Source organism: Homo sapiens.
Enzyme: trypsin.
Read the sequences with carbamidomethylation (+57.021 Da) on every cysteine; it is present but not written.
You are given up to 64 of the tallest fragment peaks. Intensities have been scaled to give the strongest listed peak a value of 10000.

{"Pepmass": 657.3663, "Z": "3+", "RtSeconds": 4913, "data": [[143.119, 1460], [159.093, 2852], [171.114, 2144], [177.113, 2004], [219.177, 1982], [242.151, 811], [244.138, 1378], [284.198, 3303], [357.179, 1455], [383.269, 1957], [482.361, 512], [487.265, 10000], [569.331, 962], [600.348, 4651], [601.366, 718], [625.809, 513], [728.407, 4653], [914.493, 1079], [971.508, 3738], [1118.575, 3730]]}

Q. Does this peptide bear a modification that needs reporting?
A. The answer is no.

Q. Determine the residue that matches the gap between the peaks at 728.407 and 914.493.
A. A residue mass of 186.079, that of tryptophan (W), matches the observed gap of 186.086.

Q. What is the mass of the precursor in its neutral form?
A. The value is 1969.077 Da, the product of (m/z − 1.00728) and 3.

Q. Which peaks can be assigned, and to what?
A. y4+ (487.265), y4++ (244.138), y5+ (600.348), y6+ (728.407), y7+ (914.493), y8+ (971.508), y9+ (1118.575), b2+ (171.114), b3+ (284.198), b4+ (383.269), a2+ (143.119), int(IQ) (242.151), int(IQD) (357.179), immonium W (159.093)

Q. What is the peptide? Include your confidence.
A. {"AVIVIQDIFGWQLPNTR": 0.99}

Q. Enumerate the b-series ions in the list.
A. b2, b3 and b4.

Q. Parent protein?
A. Carboxymethylenebutenolidase homolog (CMBL, Q96DG6), residues 44 to 60.

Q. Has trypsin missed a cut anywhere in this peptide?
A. The peptide contains none.

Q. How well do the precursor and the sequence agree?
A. The deviation from the calculated m/z of 657.3668 is -0.7 ppm.